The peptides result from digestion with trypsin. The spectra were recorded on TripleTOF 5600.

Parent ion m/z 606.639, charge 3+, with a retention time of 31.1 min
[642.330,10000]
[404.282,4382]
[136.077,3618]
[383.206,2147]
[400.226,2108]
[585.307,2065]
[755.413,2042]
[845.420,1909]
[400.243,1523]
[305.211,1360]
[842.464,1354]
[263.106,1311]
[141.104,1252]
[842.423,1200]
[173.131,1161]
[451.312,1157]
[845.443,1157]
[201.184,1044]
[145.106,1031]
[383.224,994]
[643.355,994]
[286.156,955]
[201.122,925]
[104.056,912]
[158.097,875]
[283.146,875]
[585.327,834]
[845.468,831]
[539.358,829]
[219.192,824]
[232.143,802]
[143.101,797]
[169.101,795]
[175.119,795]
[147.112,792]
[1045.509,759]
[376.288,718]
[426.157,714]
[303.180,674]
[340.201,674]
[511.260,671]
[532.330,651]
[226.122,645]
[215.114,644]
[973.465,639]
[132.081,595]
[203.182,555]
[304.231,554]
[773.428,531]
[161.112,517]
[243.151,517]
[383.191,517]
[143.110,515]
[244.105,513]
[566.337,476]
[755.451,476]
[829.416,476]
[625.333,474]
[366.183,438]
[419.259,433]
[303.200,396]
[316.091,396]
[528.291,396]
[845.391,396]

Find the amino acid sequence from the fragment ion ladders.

Precursor neutral mass is 1816.895 Da (m/z 606.639, charge state 3+).

y ladder, read from the C-terminal end, beginning with water plus a proton (19.018):
y1 175.119: +156.101 = R
y2 232.143: +57.024 = G
y3 303.180: +71.037 = A
y4 400.226: +97.046 = P
y5 528.291: +128.065 = Q
y6 585.307: +57.016 = G
y7 642.330: +57.023 = G
y8 755.413: +113.083 = L/I
y9 842.464: +87.051 = S
Step from the final y ion to the whole peptide (MH+): 975.44 = an open gap

Reading, N- to C-terminus: {975.44}SLGGQPAGR (unresolved stretches are given as masses). Mass does not tell L from I, so L stands for either.

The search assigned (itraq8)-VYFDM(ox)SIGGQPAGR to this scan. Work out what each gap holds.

(itraq8)-VYFDM(ox) accounts for the 975.44 gap (calc. 975.468).
The peptide's calculated mass is 1816.908 Da.

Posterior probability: 0.99
Peak labels: 175.119 y1, 232.143 y2, 303.180 y3, 400.226 y4, 528.291 y5, 585.307 y6, 642.330 y7, 755.413 y8, 842.464 y9, 404.282 b1, 215.114 y2-NH3, 286.156 y3-NH3, 383.206 y4-NH3, 511.260 y5-NH3, 1045.509 b6-H2O, 376.288 a1, 539.358 a2, 173.131 internal SI-CO, 201.122 internal SI, 136.077 imm Y, 305.211 whole tag